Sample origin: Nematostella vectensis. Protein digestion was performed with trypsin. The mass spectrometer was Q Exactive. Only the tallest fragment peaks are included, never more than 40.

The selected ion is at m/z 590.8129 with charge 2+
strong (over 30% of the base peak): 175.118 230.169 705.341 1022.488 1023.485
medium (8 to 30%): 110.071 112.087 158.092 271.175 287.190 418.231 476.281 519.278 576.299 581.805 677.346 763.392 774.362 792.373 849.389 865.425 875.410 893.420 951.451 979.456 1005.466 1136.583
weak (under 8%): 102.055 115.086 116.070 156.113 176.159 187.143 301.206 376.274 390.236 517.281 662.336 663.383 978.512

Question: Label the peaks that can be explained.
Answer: 175.118: y1 +R; 476.281: y4 +STL; 763.392: y7 +TGE; 287.190: b1 +[+229.1629]-G; 418.231: b2 +M; 519.278: b3 +T; 576.299: b4 +G; 705.341: b5 +E; 792.373: b6 +S; 893.420: b7 +T; 158.092: y1-17; 271.175: y2-17; 774.362: b6-18; 875.410: b7-18; 390.236: a2; 677.346: a5; 865.425: a7; 581.805: prec-18(2+); 102.055: imm E; 112.087: imm R-17; 230.169: cleaved tag

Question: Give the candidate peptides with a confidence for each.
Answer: [+229.1629]-GMTGESTLR - 0.99

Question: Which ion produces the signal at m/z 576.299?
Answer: The ion observed at m/z 576.299 is b4. It represents the first 4 residues (GMTG), charge 1+.